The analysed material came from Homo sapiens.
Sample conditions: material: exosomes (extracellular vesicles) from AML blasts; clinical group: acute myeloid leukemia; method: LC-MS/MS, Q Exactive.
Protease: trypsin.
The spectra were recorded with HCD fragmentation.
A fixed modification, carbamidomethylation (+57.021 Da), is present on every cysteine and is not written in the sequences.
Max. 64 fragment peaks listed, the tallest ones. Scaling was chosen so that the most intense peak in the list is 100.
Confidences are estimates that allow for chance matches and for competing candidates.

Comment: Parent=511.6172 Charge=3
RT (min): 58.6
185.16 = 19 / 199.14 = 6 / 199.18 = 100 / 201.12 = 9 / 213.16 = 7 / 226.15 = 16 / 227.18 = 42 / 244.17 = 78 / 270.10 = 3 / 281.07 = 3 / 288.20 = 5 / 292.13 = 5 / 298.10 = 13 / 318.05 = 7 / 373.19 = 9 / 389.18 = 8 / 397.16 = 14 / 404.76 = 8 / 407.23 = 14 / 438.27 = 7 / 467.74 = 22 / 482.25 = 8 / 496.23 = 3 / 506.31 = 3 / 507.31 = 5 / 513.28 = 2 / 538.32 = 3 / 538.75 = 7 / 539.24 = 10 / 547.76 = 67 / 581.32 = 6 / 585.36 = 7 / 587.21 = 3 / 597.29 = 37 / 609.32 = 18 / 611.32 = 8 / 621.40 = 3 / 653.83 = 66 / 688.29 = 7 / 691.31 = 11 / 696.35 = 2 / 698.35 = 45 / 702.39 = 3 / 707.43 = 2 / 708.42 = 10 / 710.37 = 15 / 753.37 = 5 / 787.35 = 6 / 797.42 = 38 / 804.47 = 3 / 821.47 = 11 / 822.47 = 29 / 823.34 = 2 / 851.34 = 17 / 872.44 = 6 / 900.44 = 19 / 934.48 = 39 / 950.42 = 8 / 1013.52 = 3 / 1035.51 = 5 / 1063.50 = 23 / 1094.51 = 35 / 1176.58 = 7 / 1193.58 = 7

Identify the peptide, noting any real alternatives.
LLLVCHVSGFYPK
Conf.: 99%

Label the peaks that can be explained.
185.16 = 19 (internal LV-CO) / 199.14 = 6 (?) / 199.18 = 100 (a2) / 201.12 = 9 (?) / 213.16 = 7 (internal LV) / 226.15 = 16 (y2-H2O) / 227.18 = 42 (b2) / 244.17 = 78 (y2) / 270.10 = 3 (internal CH-CO) / 281.07 = 3 (?) / 288.20 = 5 (?) / 292.13 = 5 (internal SGF) / 298.10 = 13 (internal CH) / 318.05 = 7 (?) / 373.19 = 9 (internal LVC) / 389.18 = 8 (?) / 397.16 = 14 (internal VCH) / 404.76 = 8 (?) / 407.23 = 14 (y3) / 438.27 = 7 (?) / 467.74 = 22 (y8++) / 482.25 = 8 (?) / 496.23 = 3 (internal VCHV) / 506.31 = 3 (?) / 507.31 = 5 (?) / 513.28 = 2 (?) / 538.32 = 3 (?) / 538.75 = 7 (y9-H2O++) / 539.24 = 10 (y9-NH3++) / 547.76 = 67 (y9++) / 581.32 = 6 (?) / 585.36 = 7 (?) / 587.21 = 3 (?) / 597.29 = 37 (y10++) / 609.32 = 18 (?) / 611.32 = 8 (y5) / 621.40 = 3 (?) / 653.83 = 66 (y11++) / 688.29 = 7 (?) / 691.31 = 11 (?) / 696.35 = 2 (?) / 698.35 = 45 (y6) / 702.39 = 3 (?) / 707.43 = 2 (?) / 708.42 = 10 (?) / 710.37 = 15 (y12++) / 753.37 = 5 (?) / 787.35 = 6 (?) / 797.42 = 38 (y7) / 804.47 = 3 (?) / 821.47 = 11 (?) / 822.47 = 29 (?) / 823.34 = 2 (?) / 851.34 = 17 (?) / 872.44 = 6 (?) / 900.44 = 19 (?) / 934.48 = 39 (y8) / 950.42 = 8 (?) / 1013.52 = 3 (?) / 1035.51 = 5 (?) / 1063.50 = 23 (?) / 1094.51 = 35 (y9) / 1176.58 = 7 (?) / 1193.58 = 7 (y10)